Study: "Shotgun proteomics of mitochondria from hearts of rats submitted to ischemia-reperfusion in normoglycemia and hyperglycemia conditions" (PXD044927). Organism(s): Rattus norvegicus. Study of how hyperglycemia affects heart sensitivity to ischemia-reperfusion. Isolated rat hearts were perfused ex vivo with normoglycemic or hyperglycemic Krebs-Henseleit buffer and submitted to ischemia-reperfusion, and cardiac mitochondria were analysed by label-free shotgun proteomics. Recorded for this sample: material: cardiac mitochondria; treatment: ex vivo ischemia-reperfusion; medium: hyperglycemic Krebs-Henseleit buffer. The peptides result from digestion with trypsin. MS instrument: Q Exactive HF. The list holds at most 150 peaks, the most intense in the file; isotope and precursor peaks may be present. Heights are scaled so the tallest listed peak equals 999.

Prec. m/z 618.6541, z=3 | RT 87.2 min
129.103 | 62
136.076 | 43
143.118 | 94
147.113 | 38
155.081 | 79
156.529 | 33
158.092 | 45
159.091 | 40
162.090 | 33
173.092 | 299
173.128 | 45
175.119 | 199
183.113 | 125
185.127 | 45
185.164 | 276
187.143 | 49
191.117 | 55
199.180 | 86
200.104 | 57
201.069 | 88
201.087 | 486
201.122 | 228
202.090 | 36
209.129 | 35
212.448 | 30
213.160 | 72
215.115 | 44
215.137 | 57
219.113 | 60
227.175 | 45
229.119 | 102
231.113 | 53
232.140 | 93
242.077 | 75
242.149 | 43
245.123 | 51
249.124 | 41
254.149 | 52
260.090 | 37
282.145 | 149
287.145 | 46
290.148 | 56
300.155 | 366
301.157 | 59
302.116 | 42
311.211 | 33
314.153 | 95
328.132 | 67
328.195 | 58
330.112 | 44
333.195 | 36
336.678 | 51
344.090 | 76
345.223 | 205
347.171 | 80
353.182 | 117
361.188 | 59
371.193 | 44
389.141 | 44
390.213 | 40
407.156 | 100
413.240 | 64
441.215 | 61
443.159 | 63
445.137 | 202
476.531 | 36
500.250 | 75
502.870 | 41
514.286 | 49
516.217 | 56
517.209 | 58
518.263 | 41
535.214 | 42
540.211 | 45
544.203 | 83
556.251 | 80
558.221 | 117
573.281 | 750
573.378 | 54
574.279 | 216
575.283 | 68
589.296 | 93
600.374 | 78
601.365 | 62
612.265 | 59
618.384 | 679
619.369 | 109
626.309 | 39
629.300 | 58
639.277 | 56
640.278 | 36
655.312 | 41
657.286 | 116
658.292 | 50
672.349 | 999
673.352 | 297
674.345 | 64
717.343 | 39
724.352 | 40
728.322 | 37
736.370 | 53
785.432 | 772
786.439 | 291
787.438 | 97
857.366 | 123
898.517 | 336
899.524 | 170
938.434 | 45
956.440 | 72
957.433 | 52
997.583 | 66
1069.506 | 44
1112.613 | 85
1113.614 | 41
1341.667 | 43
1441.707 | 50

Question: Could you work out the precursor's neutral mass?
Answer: Taking the proton mass 1.00728 off the m/z and then multiplying by 3 gives 1852.940 Da.

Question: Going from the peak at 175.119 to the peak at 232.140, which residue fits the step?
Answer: Delta = 57.021; match: glycine (G) (residue mass 57.021).

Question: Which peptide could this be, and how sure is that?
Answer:
1. AEVITC(nem)DVLLVC(nem)IGR: 99%

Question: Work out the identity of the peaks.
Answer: 158.09 (y1-NH3), 173.09 (a2), 175.12 (y1), 185.16 (internal VI-CO), 187.14 (internal IT-CO), 199.18 (internal LL-CO), 201.09 (b2), 201.12 (internal EV-CO), 202.09 (b2 13C), 213.16 (internal VI), 215.12 (y2-NH3), 215.14 (internal IT), 227.18 (internal LL), 229.12 (internal EV), 232.14 (y2), 282.15 (b3-H2O), 287.15 (y4^2), 300.16 (b3), 301.16 (b3 13C), 302.12 (internal TC(nem)-CO), 328.13 (internal VC(nem)), 328.20 (y3-NH3), 330.11 (internal TC(nem)), 336.68 (y5^2), 344.09 (internal C(nem)D), 345.22 (y3), 413.24 (b4), 441.22 (internal LVC(nem)), 443.16 (internal C(nem)DV), 445.14 (internal TC(nem)D), 514.29 (b5), 544.20 (internal TC(nem)DV), 556.25 (y4-NH3), 558.22 (internal ITC(nem)D), 573.28 (y4), 574.28 (y4 13C), 575.28 (y4 13C2), 672.35 (y5), 673.35 (y5 13C), 785.43 (y6), 786.44 (y6 13C), 787.44 (y6 13C2), 857.37 (b7), 898.52 (y7), 899.52 (y7 13C), 938.43 (b8-H2O), 956.44 (b8), 997.58 (y8), 1112.61 (y9), 1113.61 (y9 13C), 1441.71 (y11)

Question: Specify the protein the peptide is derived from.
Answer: Dihydrolipoyl dehydrogenase, mitochondrial (Dld, Q6P6R2), residues 301 to 315.

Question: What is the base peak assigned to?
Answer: Identity of m/z 672.349: y5 - the last 5 residues (VCIGR), charge 1+.

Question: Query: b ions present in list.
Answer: b2, b3, b4, b5, b7 and b8.

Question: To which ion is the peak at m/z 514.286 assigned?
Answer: Ion b5 is the peak at m/z 514.286: the first 5 residues (AEVIT), charge 1+.